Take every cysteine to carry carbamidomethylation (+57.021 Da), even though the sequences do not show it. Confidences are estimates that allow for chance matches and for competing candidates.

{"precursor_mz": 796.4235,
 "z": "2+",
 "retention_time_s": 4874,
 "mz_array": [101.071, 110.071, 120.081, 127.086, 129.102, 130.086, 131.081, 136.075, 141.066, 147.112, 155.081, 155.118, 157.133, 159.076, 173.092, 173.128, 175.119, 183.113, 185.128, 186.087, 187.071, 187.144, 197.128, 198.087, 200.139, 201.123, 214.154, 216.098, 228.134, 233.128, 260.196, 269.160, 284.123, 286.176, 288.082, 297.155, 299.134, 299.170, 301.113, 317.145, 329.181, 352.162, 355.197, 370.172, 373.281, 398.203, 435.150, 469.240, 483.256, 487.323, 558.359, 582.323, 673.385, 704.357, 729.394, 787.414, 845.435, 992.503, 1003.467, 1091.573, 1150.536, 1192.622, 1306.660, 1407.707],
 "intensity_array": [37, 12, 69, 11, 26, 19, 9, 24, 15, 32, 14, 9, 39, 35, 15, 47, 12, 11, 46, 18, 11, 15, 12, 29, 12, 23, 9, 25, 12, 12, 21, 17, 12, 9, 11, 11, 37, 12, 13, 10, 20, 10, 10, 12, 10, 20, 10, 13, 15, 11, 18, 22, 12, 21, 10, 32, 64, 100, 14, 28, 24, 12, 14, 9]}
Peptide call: IATGGTVFGDDANLLK
Estimated confidence: near certain, 99%
Mods: none
Calculated monoisotopic mass: 1590.8253 Da
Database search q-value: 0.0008
Peak identities: 992.503 (y9), 120.081 (imm. F), 845.435 (y8), 173.128 (internal TV-CO), 185.128 (b2), 157.133 (a2), 159.076 (internal TG), 147.112 (y1), 787.414 (prec-H2O++), 198.087 (internal TGG-H2O), 1091.573 (y10), 129.102 (y1-H2O), 216.098 (internal TGG), 201.123 (internal TV), 582.323 (b7-H2O), 704.357 (y14++), 260.196 (y2), 130.086 (y1-NH3), 186.087 (internal AN), 558.359 (y5), 173.092 (internal AT), 141.066 (internal TG-H2O), 483.256 (b6-H2O), 1306.660 (y13), 155.081 (internal AT-H2O), 301.113 (internal DAN), 299.170 (internal ANL), 673.385 (y6), 228.134 (internal NL), 1192.622 (y11), 200.139 (internal NL-CO), 187.071 (internal DA), 288.082 (internal GDD), 183.113 (internal TV-H2O), 487.323 (y4), 729.394 (b8-H2O), 317.145 (internal TGGT), 435.150 (internal FGDD), 373.281 (y3), 286.176 (b3), 131.081 (internal TG-CO), 1407.707 (y14)

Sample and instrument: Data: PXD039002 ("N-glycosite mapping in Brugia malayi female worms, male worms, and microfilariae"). The sample was obtained from Brugia malayi. Digestion: trypsin. Which instrument and fragmentation? Q Exactive and HCD.